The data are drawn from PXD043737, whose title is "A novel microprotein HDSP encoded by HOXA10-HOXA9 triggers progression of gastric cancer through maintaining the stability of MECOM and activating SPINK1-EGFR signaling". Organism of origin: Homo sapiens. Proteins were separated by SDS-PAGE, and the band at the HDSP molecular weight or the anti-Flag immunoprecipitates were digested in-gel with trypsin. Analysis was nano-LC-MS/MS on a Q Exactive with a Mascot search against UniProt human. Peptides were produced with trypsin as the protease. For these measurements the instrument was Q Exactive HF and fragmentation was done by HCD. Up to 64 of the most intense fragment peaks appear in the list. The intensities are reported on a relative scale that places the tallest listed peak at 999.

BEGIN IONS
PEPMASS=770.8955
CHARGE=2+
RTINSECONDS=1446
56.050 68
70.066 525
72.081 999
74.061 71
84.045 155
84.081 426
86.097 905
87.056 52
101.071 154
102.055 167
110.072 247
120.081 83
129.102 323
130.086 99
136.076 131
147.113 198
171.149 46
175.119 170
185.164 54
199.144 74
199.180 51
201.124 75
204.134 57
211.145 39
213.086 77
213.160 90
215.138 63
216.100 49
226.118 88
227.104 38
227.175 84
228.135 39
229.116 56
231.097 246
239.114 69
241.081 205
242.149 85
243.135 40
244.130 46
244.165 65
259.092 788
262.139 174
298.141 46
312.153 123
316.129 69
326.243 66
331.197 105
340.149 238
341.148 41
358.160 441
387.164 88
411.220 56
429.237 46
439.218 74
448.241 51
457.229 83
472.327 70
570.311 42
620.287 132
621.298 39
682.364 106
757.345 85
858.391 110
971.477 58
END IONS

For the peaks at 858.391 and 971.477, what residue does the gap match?
Spacing 113.086 -> leucine or isoleucine (L/I), residue mass 113.084.

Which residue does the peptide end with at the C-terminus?
Lysine, i.e. K.

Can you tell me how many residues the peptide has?
Residue count: 14.

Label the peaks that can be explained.
- y1, 147.11
- y2, 262.14
- y4, 448.24
- y6, 620.29
- y7, 757.35
- y8, 858.39
- y9, 971.48
- b2, 259.09
- b3, 358.16
- b4, 457.23
- b5, 570.31
- y1-H2O, 129.10
- y1-NH3, 130.09
- y2-H2O, 244.13
- b2-H2O, 241.08
- b3-H2O, 340.15
- b4-H2O, 439.22
- a1, 102.06
- a2, 231.10
- internal-VV-CO, 171.15
- internal-VL-CO, 185.16
- internal-VV, 199.14
- internal-LL-CO, 199.18
- internal-EV-CO, 201.12
- internal-VL, 213.16
- internal-LT, 215.14
- internal-LL, 227.18
- internal-EV, 229.12
- internal-TH, 239.11
- internal-VLL, 326.24
- imm(V), 72.08
- imm(T), 74.06
- imm(E-H2O), 84.05
- imm(K-NH3), 84.08
- imm(L/I), 86.10
- imm(H), 110.07

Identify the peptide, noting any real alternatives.
EEVVLLTHGDSVDK
Conf.: high

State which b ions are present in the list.
b2, b3, b4 and b5.

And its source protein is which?
GMP synthase [glutamine-hydrolyzing] (GMPS, P49915), residues 146 to 159.

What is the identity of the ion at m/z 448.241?
The annotation at m/z 448.241 is y4, which stands for the last 4 residues (SVDK), charge 1+.